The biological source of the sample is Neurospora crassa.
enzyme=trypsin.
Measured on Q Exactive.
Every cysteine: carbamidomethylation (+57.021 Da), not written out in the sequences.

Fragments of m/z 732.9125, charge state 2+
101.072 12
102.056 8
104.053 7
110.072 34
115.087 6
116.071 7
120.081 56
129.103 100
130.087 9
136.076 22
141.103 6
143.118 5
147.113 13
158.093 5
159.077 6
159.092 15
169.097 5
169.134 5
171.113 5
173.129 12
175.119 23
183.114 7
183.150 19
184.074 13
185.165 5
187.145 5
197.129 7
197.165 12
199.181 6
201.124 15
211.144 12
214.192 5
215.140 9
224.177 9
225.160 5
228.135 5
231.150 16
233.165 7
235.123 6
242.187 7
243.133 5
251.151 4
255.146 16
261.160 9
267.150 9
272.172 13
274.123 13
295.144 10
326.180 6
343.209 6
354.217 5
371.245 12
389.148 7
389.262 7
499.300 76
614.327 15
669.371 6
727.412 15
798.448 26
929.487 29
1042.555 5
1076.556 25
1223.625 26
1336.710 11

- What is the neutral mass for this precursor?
  With 1.00728 as the proton mass, (m/z − 1.00728) × 2 = 1463.810 Da.

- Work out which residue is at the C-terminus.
  Arginine, R.

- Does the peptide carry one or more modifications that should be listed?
  No, there is none to report.

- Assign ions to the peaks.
  y_1 at 175.119, y_2 at 272.172, y_3 at 343.209, y_5 at 499.300, y_6 at 614.327, y_7 at 727.412, y_8 at 798.448, y_9 at 929.487, y_10 at 1076.556, y_11 at 1223.625, y_12 at 1336.710, b_2 at 242.187, y_1-NH3 at 158.093, y_2-NH3 at 255.146, y_3-NH3 at 326.180, b_2-H2O at 224.177, b_2-NH3 at 225.160, b_3-H2O at 371.245, a_2 at 214.192, int AP-CO at 141.103, int VA-CO at 143.118, int AP at 169.097, int VA at 171.113, int GVA at 228.135, int LF-CO at 233.165, int LF at 261.160, int FF-CO at 267.150, int FF at 295.144, M immonium at 104.053, F immonium at 120.081

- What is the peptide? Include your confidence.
  KLFFMAIDGVAPR
Estimated confidence: 90%